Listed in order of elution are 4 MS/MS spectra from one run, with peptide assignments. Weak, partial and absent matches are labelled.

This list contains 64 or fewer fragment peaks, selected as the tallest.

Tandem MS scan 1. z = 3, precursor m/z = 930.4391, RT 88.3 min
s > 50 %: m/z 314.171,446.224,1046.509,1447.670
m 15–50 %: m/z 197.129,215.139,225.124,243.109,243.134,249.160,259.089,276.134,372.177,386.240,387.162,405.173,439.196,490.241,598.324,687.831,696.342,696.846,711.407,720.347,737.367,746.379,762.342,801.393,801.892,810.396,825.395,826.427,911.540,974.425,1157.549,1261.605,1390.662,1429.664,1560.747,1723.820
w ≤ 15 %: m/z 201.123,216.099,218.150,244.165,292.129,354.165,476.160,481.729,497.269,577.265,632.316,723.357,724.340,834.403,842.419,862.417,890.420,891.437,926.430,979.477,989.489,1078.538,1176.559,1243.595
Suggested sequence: unassigned
Measured neutral mass: 2788.295 Da

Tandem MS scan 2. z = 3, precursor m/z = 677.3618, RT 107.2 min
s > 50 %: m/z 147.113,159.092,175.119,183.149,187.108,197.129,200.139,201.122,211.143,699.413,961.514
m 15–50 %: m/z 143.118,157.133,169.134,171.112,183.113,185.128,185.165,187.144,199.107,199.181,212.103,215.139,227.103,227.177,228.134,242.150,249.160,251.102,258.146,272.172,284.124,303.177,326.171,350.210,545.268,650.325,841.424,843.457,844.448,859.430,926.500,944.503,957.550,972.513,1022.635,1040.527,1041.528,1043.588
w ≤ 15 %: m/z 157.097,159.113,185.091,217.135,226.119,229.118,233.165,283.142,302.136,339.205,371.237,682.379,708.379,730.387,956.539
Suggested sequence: ISGSVAWRVARGEM(+57.02)GLQR - 0.30
Measured neutral mass: 2029.064 Da
Peak assignments: 159.092 W immonium, 175.119 y1, 183.113 b2-H2O, 201.122 b2, 258.146 b3, 303.177 y2, 843.457 y14++, 956.539 b9

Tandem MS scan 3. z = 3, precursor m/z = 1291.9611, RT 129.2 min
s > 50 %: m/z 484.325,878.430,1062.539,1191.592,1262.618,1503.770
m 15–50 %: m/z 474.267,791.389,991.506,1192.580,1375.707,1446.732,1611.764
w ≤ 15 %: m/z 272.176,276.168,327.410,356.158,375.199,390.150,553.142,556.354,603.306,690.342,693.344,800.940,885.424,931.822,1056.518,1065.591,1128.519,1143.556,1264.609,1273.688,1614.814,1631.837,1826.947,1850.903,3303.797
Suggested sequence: IFSFSADSELEKEQWLEAMQGAIAEALSTSEVAER selected as M+1 - 0.90
Chemical formula: C169H262N42O60S | Matched intensity: 71% | Measured neutral mass: 3872.861 Da (M+1 peak)
Peak assignments: 375.199 y3, 474.267 y4, 603.306 y5, 690.342 y6, 791.389 y7, 878.430 y8, 991.506 y9, 1062.539 y10, 1191.592 y11, 1262.618 y12, 1375.707 y13, 1446.732 y14, 1503.770 y15, 1611.764 b14, 1614.814 y16-NH3, 1631.837 y16

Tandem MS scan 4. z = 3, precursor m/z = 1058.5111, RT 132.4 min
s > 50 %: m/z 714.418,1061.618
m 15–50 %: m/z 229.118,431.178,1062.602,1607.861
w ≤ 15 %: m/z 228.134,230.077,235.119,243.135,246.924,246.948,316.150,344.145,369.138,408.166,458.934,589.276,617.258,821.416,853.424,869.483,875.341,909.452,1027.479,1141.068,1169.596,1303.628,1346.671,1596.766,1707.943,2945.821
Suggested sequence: SIDDWVFM(+15.99)C(+57.02)FFVGNDFLPHLPSLEIR selected as M+3 - 0.60
Measured neutral mass: 3172.511 Da (M+3 peak)
Peak assignments: 229.118 int. ID, 230.077 int. ND, 235.119 int. PH, 243.135 int. LE, 316.150 b3, 344.145 int. IDD, 431.178 b4, 617.258 b5, 714.418 y6, 1061.618 y9, 1607.861 y14

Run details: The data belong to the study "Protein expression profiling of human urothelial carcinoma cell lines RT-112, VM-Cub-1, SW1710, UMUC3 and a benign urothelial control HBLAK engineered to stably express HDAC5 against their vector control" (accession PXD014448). The sample was taken from Homo sapiens. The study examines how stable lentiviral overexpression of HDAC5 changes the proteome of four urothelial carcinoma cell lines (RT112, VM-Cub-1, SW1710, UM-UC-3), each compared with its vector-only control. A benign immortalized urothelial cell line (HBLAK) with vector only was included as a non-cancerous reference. Sample conditions: strain: UM-UC-3; material: cultured cells; genotype: empty vector control; health: urothelial carcinoma; medium: DMEM GlutaMAX with 10% fetal calf serum. Protease: trypsin. Fragmentation by HCD; spectra measured on Q Exactive.